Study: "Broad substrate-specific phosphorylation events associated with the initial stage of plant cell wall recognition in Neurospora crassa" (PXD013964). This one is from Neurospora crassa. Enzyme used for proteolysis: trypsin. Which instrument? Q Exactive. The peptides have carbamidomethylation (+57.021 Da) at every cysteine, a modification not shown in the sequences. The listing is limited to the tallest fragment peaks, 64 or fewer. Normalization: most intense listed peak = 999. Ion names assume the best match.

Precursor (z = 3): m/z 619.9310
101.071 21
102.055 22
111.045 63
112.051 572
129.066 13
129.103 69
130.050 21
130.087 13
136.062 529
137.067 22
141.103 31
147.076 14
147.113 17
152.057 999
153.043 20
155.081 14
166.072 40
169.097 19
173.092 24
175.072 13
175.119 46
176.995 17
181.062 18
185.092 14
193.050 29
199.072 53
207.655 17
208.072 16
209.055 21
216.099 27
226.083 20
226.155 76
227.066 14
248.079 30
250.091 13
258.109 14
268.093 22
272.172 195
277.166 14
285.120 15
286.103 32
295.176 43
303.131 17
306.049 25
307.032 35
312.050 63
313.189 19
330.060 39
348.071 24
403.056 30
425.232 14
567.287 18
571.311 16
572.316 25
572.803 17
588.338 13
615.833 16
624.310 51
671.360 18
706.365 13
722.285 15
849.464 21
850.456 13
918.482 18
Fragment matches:
- y1, 175.119
- y2, 272.172
- y6, 722.285
- b1, 130.050
- y5-H3PO4, 567.287
- y6-H3PO4, 624.310
- y8-H3PO4, 849.464
- y8-H3PO4++, 425.232
- b2-H2O, 199.072
- b3-H2O, 286.103
- a1, 102.055
- imm(Q), 101.071
Match: [Acetyl]-SSSQSPKS[Phospho]PKGPES[Phospho]PR (less likely); alternatively [Acetyl]-SS[Phospho]SQSPKSPKGPES[Phospho]PR (less likely); alternatively [Acetyl]-SSSQS[Phospho]PKSPKGPES[Phospho]PR (less likely); alternatively [Acetyl]-S[Phospho]SSQSPKSPKGPES[Phospho]PR (less likely)
The peaks do not settle the modification site.